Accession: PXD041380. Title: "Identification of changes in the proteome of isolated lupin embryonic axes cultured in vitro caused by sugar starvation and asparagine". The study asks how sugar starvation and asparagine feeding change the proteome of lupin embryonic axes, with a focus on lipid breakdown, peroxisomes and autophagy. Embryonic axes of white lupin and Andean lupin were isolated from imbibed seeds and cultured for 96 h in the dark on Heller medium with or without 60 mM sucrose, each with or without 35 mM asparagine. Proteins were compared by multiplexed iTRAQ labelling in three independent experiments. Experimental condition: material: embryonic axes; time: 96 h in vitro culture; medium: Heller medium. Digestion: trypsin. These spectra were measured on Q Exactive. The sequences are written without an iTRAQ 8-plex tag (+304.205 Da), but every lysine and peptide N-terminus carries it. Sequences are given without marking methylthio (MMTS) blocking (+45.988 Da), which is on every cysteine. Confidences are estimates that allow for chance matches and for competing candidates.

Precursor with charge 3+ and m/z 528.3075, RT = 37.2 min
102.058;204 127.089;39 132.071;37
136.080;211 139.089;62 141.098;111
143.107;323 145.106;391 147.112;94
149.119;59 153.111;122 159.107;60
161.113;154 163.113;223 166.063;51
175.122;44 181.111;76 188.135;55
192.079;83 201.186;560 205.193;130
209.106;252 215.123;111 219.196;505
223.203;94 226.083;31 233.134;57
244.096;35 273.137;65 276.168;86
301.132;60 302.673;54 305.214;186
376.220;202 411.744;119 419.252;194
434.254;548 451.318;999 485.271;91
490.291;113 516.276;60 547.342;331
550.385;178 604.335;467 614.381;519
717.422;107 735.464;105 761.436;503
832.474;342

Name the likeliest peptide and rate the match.
1. EIVDAHYK | very high

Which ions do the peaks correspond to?
305.214 [cleaved tag] | 376.220 [y3++] | 411.744 [y4++] | 434.254 [b1+] | 451.318 [y1+] | 485.271 [b6++] | 547.342 [b2+] | 614.381 [y2+] | 761.436 [b4+] | 832.474 [b5+]

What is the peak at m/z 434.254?
At m/z 434.254 the ion is b1+, which denotes the first residue (E), charge 1+.

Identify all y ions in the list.
y1, y2, y3 and y4.